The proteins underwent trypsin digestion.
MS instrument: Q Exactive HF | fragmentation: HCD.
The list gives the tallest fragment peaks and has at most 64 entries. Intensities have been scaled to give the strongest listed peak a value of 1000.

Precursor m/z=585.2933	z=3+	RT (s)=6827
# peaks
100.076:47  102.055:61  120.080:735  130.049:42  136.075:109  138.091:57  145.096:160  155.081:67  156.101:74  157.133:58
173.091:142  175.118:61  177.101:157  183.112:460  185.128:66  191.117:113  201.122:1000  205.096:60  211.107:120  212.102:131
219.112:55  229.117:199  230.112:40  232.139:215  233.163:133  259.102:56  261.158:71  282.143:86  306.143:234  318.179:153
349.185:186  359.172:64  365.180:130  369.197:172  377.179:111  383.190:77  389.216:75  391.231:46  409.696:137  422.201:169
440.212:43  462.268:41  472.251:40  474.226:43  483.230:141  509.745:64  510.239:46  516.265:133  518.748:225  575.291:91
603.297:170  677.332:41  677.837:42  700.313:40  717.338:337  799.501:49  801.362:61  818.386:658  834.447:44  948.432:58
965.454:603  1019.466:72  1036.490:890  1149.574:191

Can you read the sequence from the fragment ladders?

The neutral mass calculated from the precursor m/z 585.2933 and charge 3+ is 1752.858 Da.

The y series is read from the C-terminus and starts from water plus a proton (19.018):
y1 175.118: +156.100 = R
y2 232.139: +57.021 = G
y3 369.197: +137.058 = H
y4 516.265: +147.068 = F
y5 603.297: +87.032 = S
y6 717.338: +114.041 = N
y7 818.386: +101.048 = T
y8 965.454: +147.068 = F
y9 1036.490: +71.036 = A
y10 1149.574: +113.084 = L/I
Going from the last y ion to the whole peptide (MH+): 604.29 = an unread stretch

Partial sequence: <604.29>LAFTNSFHGR. L stands for leucine or isoleucine, which have the same mass.

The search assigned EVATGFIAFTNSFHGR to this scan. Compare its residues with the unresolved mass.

604.29 Da is EVATGF, whose residues add up to 604.286.
Total: 1752.858 Da calculated, 1752.858 Da from the precursor.

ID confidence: very strong
Explained peaks: [(102.055, "a1+"), (120.080, "F immonium"), (145.096, "internal-AT-CO"), (155.081, "internal-AT-H2O"), (157.133, "internal-IA-CO"), (173.091, "internal-AT"), (175.118, "y1+"), (177.101, "internal-GF-CO"), (185.128, "internal-IA"), (191.117, "internal-AF-CO"), (201.122, "a2+"), (205.096, "internal-GF"), (211.107, "b2-H2O+"), (212.102, "internal-ATG-H2O"), (219.112, "internal-AF"), (229.117, "b2+"), (230.112, "internal-ATG"), (232.139, "y2+"), (233.163, "internal-FI-CO"), (261.158, "internal-FI"), (282.143, "b3-H2O+"), (306.143, "internal-TGF"), (318.179, "internal-GFI"), (359.172, "y6++"), (369.197, "y3+"), (377.179, "internal-ATGF"), (383.190, "b4-H2O+"), (389.216, "internal-GFIA"), (409.696, "y7++"), (440.212, "b5-H2O+"), (474.226, "y8-H2O++"), (483.230, "y8++"), (509.745, "y9-H2O++"), (510.239, "y9-NH3++"), (516.265, "y4+"), (518.748, "y9++"), (575.291, "y10++"), (603.297, "y5+"), (677.332, "y12++"), (677.837, "y12++ 13C"), (700.313, "y6-NH3+"), (717.338, "y6+"), (801.362, "y7-NH3+"), (818.386, "y7+"), (948.432, "y8-NH3+"), (965.454, "y8+"), (1019.466, "y9-NH3+"), (1036.490, "y9+"), (1149.574, "y10+")]